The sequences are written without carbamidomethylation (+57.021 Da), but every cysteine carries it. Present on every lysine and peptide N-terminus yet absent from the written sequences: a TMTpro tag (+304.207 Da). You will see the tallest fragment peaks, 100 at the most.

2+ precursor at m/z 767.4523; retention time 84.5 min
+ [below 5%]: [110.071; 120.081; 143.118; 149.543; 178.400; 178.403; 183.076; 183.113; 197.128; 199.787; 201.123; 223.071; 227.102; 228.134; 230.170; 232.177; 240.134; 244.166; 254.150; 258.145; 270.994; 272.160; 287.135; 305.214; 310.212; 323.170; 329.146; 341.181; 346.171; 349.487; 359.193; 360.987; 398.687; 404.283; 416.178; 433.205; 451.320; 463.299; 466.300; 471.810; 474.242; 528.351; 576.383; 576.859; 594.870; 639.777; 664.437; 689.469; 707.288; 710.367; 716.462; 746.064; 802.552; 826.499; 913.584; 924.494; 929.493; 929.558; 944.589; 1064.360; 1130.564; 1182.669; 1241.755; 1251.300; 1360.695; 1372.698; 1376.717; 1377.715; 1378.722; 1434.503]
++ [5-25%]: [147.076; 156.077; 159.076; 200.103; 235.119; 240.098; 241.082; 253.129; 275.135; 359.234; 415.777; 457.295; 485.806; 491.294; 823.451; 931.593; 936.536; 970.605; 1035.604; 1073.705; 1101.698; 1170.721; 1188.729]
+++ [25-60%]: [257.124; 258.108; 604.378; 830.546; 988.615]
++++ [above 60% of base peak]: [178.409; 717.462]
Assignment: WLLLTGISAQQ (secure, 99%)
Modified residues: only the fixed ones | Molecular formula: C65[13C]7H117N15[15N]2O19 | Error: +0.9 ppm | Explained intensity: 59% | Bonds covered: 10 of 10 | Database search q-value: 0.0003 | Organism: Homo sapiens | Peptide ends: one end was not made by the enzyme
Peaks accounted for: [(717.46, "b3"), (604.38, "b2"), (830.55, "b4"), (988.62, "b6"), (258.11, "y2-NH3"), (257.12, "y2-H2O"), (491.29, "b1"), (931.59, "b5"), (147.08, "y1"), (970.61, "b6-H2O"), (1101.70, "b7"), (275.14, "y2"), (1170.72, "b8-H2O"), (159.08, "internal-TG"), (1188.73, "b8"), (1073.71, "a7"), (200.10, "internal-AQ"), (463.30, "a1"), (1241.76, "b9-H2O"), (287.14, "internal-SAQ"), (305.21, "tag ion"), (802.55, "a4"), (240.13, "internal-GIS-H2O"), (913.58, "b5-H2O"), (329.15, "y3-NH3"), (689.47, "a3"), (433.21, "y4"), (254.15, "internal-LTG-H2O"), (576.38, "a2"), (416.18, "y4-NH3"), (272.16, "internal-LTG"), (258.15, "internal-GIS"), (346.17, "y3"), (359.19, "internal-TGIS"), (183.11, "internal-IS-H2O"), (201.12, "internal-IS")]

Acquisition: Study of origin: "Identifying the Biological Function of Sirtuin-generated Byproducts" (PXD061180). The material is from Homo sapiens. Recorded for this sample: strain: HCT116; material: cell lysate; extract: soluble fraction after 48-58 °C heat gradient; multiplexed treatments: water control, O-acetyl-ADP-ribose, ADP-ribose, nicotinamide, NAD, AMP (1 mM each). The sample was digested using trypsin. Recorded with HCD fragmentation (instrument: Orbitrap Fusion Lumos).